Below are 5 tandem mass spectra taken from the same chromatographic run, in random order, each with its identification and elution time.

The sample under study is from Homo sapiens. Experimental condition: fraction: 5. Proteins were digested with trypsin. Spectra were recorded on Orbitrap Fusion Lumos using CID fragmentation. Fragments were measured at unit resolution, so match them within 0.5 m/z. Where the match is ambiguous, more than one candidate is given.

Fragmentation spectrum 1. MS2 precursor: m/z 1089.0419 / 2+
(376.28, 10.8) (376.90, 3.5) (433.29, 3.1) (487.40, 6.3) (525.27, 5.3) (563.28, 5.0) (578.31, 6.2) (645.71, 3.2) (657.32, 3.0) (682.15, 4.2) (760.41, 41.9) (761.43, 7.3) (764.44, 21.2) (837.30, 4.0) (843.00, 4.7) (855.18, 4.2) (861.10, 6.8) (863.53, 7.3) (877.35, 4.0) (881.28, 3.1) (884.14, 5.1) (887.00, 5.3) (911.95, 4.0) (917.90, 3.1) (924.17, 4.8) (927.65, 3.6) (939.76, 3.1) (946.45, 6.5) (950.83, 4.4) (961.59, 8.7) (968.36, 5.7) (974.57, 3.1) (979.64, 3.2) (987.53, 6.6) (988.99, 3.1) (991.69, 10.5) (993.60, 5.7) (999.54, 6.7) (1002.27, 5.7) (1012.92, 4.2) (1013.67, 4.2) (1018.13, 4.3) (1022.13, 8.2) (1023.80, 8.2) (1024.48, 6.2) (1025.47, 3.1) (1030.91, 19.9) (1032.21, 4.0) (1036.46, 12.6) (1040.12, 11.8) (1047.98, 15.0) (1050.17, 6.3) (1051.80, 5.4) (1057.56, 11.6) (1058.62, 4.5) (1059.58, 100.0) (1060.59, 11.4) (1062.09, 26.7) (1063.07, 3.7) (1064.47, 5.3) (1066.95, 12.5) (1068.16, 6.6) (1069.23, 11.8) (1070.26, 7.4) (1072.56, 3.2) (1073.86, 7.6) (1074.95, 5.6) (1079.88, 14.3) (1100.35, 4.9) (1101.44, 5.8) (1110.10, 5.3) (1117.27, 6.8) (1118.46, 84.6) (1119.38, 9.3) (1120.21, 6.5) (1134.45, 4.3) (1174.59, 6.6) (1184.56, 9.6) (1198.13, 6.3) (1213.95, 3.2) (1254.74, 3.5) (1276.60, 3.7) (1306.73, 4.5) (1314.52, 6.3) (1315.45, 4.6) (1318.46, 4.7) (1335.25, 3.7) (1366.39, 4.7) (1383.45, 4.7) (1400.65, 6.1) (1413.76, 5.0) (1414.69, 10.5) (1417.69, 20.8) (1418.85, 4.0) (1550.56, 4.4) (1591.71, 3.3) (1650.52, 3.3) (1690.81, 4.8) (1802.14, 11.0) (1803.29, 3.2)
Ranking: {"(tmt)-QEGTDNEDPVVC(cam)LDK(tmt)": "99%"}
Peaks accounted for:
* 376.28 = y1+
* 764.44 = y4+
* 863.53 = y5+
* 1059.58 = y7+
* 1174.59 = y8+
* 1417.69 = y10+
* 1690.81 = y13+
* 487.40 = b2+
* 760.41 = b5+
* 1118.46 = b8+
* 1314.52 = b10+
* 1413.76 = b11+
* 1101.44 = b8-NH3+
* 1079.88 = p-H2O++
* 761.43 = b5+ M+1
* 1060.59 = y7+ M+1
* 1119.38 = b8+ M+1
* 1315.45 = b10+ M+1
* 1418.85 = y10+ M+1
Eluted at 69.9 min

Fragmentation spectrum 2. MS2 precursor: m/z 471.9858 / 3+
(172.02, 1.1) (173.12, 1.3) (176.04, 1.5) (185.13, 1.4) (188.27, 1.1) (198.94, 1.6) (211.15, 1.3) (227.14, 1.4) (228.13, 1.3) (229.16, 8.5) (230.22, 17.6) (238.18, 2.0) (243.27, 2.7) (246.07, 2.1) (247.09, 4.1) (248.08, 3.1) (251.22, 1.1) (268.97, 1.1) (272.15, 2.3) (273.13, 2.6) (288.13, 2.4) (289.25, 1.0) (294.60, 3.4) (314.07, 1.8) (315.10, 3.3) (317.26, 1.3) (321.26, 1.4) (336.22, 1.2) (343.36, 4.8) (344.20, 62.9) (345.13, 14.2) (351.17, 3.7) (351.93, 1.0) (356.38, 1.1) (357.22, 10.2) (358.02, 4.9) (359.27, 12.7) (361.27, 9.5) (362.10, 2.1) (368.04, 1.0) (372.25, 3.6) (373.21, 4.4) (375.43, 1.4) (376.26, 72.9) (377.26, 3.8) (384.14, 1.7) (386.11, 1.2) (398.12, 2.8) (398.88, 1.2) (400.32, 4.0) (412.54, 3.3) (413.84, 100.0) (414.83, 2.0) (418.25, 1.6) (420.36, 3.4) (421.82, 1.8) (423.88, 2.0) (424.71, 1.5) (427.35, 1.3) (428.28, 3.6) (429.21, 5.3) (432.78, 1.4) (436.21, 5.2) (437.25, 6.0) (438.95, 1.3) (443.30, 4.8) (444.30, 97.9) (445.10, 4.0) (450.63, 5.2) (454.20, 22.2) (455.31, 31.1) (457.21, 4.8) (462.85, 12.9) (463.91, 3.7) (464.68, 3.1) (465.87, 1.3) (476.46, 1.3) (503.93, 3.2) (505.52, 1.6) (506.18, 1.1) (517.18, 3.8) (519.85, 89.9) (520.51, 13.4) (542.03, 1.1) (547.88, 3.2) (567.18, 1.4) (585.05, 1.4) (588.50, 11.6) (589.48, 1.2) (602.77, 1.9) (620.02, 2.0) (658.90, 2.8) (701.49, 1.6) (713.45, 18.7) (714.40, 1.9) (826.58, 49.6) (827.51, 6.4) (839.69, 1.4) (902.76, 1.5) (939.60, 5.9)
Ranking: {"(tmt)-AEGILLLVK(tmt)": "90%"}
Peaks accounted for:
* 376.26 = y1+
* 588.50 = y3+
* 713.45 = b5+
* 357.22 = b5++
* 826.58 = b6+
* 413.84 = b6++
* 939.60 = b7+
* 519.85 = b8++
* 359.27 = y1-NH3+
* 273.13 = a1+
* 377.26 = y1+ M+1
* 589.48 = y3+ M+1
* 714.40 = b5+ M+1
* 827.51 = b6+ M+1
Eluted at 121.2 min

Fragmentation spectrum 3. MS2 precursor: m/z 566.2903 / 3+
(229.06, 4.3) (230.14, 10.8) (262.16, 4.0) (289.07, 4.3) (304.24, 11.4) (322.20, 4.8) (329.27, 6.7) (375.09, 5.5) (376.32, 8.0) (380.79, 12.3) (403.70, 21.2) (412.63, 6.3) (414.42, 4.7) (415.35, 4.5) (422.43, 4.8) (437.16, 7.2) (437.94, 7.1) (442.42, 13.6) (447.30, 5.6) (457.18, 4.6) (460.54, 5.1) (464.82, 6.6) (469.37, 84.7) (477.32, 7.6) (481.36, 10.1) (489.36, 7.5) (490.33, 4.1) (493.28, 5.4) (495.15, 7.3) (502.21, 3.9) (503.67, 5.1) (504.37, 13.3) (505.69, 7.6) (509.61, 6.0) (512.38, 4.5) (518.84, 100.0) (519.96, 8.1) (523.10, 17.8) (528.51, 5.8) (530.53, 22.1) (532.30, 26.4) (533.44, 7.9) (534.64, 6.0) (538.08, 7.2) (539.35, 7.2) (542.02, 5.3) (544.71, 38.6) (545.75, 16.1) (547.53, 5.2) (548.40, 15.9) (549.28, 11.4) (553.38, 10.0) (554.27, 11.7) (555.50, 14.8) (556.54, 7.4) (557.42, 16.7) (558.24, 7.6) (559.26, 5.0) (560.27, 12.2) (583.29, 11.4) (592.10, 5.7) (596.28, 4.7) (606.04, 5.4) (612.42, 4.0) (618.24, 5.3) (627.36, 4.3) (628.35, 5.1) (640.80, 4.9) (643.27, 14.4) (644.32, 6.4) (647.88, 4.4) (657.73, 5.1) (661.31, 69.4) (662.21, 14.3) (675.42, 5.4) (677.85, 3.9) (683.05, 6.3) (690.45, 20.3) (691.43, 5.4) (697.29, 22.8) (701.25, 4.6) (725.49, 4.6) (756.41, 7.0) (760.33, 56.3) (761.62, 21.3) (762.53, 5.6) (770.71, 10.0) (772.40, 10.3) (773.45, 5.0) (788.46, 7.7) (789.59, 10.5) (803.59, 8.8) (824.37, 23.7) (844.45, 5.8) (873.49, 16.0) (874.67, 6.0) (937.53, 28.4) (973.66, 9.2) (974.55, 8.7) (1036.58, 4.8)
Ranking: {"(tmt)-ESQSYLVEDLER": "99%"}
Peaks accounted for:
* 304.24 = y2+
* 532.30 = y4+
* 760.33 = y6+
* 380.79 = y6++
* 873.49 = y7+
* 824.37 = b5+
* 937.53 = b6+
* 469.37 = b6++
* 583.29 = b8++
* 697.29 = b10++
* 553.38 = y9-H2O++
* 518.84 = y8++ or b7++
* 643.27 = y5-H2O+ or b4-H2O+
* 661.31 = y5+ or b4+
* 560.27 = p-H2O+++
* 533.44 = y4+ M+1
* 874.67 = y7+ M+1
Eluted at 73.5 min

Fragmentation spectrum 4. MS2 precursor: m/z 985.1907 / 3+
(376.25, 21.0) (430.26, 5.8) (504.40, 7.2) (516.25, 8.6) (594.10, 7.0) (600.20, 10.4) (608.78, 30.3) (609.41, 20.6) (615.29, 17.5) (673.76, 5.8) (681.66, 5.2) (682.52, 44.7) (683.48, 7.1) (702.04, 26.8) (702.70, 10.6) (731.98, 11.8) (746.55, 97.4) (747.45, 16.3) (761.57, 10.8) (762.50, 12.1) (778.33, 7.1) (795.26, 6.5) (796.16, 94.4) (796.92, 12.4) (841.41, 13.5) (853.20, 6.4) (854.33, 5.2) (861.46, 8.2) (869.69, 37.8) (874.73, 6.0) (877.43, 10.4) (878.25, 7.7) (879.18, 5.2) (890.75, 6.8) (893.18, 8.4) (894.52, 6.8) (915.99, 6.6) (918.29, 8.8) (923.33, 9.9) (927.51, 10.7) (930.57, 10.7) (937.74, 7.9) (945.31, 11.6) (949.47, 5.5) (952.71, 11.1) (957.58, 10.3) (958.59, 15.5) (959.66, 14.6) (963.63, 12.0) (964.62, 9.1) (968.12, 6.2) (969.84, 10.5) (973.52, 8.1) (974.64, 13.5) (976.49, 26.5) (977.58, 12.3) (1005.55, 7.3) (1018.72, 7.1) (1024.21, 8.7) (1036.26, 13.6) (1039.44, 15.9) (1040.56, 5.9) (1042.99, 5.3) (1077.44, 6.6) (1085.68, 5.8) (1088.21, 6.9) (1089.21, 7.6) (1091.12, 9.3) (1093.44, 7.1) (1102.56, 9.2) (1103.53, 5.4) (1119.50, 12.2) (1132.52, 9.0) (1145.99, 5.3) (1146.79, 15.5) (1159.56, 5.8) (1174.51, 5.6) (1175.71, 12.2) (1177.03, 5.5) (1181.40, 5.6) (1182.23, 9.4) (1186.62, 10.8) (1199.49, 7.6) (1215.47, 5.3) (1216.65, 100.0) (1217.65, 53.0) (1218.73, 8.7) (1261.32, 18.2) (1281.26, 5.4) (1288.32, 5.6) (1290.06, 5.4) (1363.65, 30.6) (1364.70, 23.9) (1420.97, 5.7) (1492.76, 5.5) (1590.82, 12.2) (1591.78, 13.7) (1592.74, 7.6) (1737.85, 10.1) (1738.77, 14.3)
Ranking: {"(tmt)-GIGMGMTVPISFAVFPNEDGSLQK(tmt)": "99%"}
Peaks accounted for:
* 376.25 = y1+
* 504.40 = y2+
* 761.57 = y5+
* 1005.55 = y7+
* 1119.50 = y8+
* 1216.65 = y9+
* 608.78 = y9++
* 1363.65 = y10+
* 682.52 = y10++
* 731.98 = y11++
* 841.41 = y13++
* 877.43 = b7+
* 976.49 = b8+
* 1186.62 = b10+
* 746.55 = b13++
* 1590.82 = b14+
* 796.16 = b14++
* 1737.85 = b15+
* 869.69 = b15++
* 918.29 = b16++
* 1102.56 = y8-NH3+
* 958.59 = b8-H2O+
* 702.04 = b12-H2O++
* 1088.21 = b19-H2O++
* 1039.44 = b18++ or y17++
* 977.58 = b8+ M+1
* 1103.53 = y8-NH3+ M+1
* 1217.65 = y9+ M+1
* 1364.70 = y10+ M+1
* 1591.78 = b14+ M+1
Eluted at 153.4 min

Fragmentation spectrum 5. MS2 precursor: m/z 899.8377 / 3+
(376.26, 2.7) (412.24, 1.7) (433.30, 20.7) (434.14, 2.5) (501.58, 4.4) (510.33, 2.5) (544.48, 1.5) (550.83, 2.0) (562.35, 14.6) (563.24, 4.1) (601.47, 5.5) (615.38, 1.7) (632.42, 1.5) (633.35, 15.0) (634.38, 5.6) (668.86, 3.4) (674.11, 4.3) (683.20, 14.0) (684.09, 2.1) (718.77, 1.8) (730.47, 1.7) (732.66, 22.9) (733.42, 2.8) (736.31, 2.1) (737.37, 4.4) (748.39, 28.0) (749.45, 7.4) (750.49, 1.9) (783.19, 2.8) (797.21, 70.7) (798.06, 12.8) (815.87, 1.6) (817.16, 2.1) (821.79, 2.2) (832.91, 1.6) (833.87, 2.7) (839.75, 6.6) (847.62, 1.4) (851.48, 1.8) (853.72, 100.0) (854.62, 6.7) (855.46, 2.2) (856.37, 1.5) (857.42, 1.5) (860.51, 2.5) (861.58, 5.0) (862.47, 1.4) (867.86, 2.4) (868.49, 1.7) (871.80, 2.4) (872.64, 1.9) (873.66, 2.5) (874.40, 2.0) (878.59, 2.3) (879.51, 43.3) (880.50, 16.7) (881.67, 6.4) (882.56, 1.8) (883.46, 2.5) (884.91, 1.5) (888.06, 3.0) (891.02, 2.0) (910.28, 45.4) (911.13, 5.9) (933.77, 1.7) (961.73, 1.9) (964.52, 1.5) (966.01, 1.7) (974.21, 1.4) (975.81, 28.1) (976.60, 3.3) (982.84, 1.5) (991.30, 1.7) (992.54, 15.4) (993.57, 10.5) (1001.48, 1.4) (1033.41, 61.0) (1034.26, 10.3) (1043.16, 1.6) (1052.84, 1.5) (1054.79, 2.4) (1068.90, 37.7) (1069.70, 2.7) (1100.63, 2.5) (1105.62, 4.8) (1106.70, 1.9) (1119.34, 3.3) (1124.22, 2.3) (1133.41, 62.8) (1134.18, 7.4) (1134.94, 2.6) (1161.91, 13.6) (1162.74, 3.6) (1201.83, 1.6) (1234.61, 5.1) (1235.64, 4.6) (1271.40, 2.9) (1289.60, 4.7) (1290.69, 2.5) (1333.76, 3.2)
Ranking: {"(tmt)-EK(tmt)VGEVTYVELLMDAEGK(tmt)": "99%"}
Peaks accounted for:
* 376.26 = y1+
* 433.30 = y2+
* 562.35 = y3+
* 633.35 = y4+
* 748.39 = y5+
* 879.51 = y6+
* 992.54 = y7+
* 1105.62 = y8+
* 1234.61 = y9+
* 1333.76 = y10+
* 1100.63 = b6+
* 550.83 = b6++
* 683.20 = b8++
* 732.66 = b9++
* 797.21 = b10++
* 853.72 = b11++
* 910.28 = b12++
* 975.81 = b13++
* 1033.41 = b14++
* 1068.90 = b15++
* 1133.41 = b16++
* 1161.91 = b17++
* 434.14 = y2+ M+1
* 563.24 = y3+ M+1
* 634.38 = y4+ M+1
* 749.45 = y5+ M+1
* 880.50 = y6+ M+1
* 993.57 = y7+ M+1
* 1106.70 = y8+ M+1
* 1235.64 = y9+ M+1
Eluted at 126.5 min